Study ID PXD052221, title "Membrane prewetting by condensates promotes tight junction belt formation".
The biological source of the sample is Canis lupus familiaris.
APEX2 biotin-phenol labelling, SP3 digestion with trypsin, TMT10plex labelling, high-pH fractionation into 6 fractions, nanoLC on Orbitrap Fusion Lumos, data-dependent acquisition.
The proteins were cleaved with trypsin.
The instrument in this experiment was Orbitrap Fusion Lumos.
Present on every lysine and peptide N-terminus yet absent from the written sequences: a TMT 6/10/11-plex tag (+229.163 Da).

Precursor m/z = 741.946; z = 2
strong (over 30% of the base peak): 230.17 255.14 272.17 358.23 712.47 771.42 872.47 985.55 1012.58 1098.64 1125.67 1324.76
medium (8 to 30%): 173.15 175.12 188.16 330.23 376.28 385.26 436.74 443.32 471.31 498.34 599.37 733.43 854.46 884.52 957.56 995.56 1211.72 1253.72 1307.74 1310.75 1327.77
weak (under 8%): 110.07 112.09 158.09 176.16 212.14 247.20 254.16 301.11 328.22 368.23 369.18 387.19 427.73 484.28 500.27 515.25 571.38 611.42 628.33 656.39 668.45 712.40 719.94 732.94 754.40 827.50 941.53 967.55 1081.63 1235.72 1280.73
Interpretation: QLQGDTLIIPR
How sure: 0.99
Mods: only the fixed ones
Molecular formula: C63[13C]4H116N17[15N]O19
Bonds covered: 10 of 10
Precursor neutral mass: 1481.877 Da
Residues whose order the peaks leave open: none
Fragment annotation: {"112.09": "immonium R-NH3", "158.09": "y1-NH3", "175.12": "y1", "230.17": "cleaved tag", "254.16": "y2-H2O", "255.14": "y2-NH3", "272.17": "y2", "301.11": "internal QGD", "328.22": "internal TLI", "330.23": "a1", "358.23": "b1", "368.23": "y3-NH3", "385.26": "y3", "387.19": "internal GDTL", "443.32": "a2", "471.31": "b2", "498.34": "y4", "571.38": "a3", "599.37": "b3", "611.42": "y5", "656.39": "b4", "712.47": "y6", "732.94": "precursor-H2O++", "733.43": "precursor-NH3++", "754.40": "b5-NH3", "771.42": "b5", "827.50": "y7", "854.46": "b6-H2O", "872.47": "b6", "884.52": "y8", "957.56": "a7", "967.55": "b7-H2O", "985.55": "b7", "995.56": "y9-NH3", "1012.58": "y9", "1098.64": "b8", "1125.67": "y10", "1211.72": "b9"}